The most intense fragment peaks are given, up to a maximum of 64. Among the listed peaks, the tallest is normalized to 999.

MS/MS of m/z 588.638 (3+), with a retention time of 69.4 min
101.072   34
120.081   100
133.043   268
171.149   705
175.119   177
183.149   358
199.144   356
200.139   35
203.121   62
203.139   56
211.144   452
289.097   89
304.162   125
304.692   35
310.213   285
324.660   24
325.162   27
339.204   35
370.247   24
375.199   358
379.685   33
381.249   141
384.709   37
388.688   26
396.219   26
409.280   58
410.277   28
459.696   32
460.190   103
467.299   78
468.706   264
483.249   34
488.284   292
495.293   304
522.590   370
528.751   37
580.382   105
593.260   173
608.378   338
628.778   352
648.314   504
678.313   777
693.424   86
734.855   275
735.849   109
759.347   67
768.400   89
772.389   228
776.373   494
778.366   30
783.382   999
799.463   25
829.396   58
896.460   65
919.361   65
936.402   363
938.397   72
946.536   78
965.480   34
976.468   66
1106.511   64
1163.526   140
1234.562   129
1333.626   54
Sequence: unknown
Neutral mass: 1762.892 Da

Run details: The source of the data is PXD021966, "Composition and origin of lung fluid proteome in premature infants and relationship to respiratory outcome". The sample derives from Homo sapiens. Protease used: trypsin. Instrument: Q Exactive (fragmentation by HCD).